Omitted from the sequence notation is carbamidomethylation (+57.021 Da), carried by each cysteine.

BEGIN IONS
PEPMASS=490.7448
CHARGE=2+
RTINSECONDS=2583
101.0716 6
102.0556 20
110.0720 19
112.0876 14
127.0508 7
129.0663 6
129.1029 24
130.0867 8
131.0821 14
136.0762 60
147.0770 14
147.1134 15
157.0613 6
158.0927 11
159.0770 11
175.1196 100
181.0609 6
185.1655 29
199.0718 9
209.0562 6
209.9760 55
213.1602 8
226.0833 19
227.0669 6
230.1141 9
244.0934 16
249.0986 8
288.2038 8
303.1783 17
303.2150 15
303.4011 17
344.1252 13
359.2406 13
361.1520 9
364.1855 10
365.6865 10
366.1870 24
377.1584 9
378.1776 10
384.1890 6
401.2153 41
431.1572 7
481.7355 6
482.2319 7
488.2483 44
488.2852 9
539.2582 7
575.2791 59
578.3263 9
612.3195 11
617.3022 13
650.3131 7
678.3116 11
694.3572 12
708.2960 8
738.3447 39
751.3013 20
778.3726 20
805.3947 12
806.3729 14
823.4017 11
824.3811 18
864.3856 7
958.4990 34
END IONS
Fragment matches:
m/z 102.0556: immonium E
m/z 112.0876: immonium R-NH3
m/z 158.0927: y1-NH3
m/z 175.1196: y1
m/z 185.1655: a2
m/z 213.1602: b2
m/z 303.1783: y3
m/z 364.1855: b3
m/z 481.7355: precursor-H2O²⁺
m/z 482.2319: precursor-NH3²⁺
m/z 617.3022: y6
m/z 650.3131: a6
m/z 678.3116: b6
m/z 751.3013: y7-NH3
m/z 778.3726: a8
m/z 806.3729: b8
m/z 864.3856: y8-NH3
Best match: VIENAEGAR with a sodium ion in place of a proton (+21.982 Da); the site is not settled
Confidence: 90%
Alternatives: none close
Taxon: Drosophila melanogaster; Precursor neutral mass: 979.475 Da

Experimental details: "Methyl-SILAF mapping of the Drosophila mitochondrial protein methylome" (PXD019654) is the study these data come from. The biological material was derived from Drosophila melanogaster. Enzymatic digestion was performed using trypsin. The data were collected using HCD fragmentation.